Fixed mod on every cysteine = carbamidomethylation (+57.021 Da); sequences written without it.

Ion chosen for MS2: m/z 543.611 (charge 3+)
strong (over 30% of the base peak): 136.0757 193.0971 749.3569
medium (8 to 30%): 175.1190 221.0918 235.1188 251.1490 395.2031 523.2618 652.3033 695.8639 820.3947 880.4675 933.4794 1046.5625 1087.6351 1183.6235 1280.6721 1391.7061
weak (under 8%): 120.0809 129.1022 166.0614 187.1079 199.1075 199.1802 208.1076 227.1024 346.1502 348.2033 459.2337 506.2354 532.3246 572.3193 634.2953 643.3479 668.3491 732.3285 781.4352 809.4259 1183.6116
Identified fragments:
imm Y	136.0757
y1	175.1190
a2	193.0971
int PE-CO	199.1075
b2	221.0918
int PE	227.1024
int PH	235.1188
int HL	251.1490
int PHL	348.2033
y3	395.2031
y4-NH3	506.2354
y4	523.2618
int PHLIA	532.3246
y5-H2O	634.2953
y5	652.3033
y12-H2O++	695.8639
y6-NH3	732.3285
y6	749.3569
a7	781.4352
b7	809.4259
y7	820.3947
b8	880.4675
y8	933.4794
y9	1046.5625
y10	1183.6235
y11	1280.6721
y12-NH3	1391.7061
Peptide candidates: {"GYQPHLIAPEQGYR": 0.99}
PTMs: none | Formula: C74H109N21O21 | Cleavages seen: 11 of 13 | Measured neutral mass: 1627.811 Da | Specificity: one end was not made by the enzyme

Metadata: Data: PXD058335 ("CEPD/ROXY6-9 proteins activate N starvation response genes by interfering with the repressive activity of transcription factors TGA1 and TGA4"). Biological source: Arabidopsis thaliana. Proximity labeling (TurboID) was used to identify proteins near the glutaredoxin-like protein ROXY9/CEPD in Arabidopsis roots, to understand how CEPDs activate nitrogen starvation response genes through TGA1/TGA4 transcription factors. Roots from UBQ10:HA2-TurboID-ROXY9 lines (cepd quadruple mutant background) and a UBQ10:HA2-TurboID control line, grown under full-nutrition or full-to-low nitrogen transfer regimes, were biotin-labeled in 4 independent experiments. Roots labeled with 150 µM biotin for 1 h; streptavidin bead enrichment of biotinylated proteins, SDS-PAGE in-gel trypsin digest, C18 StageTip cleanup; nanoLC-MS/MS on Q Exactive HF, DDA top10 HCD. The sample: strain: Col-0; material: root; treatment: biotin 150 µM, 1 h; extract: streptavidin pull-down of biotinylated proteins. For digestion, trypsin was used. What were the spectra measured on? Q Exactive HF. Fragments with a clear isotope pattern were recalculated as singly charged ions.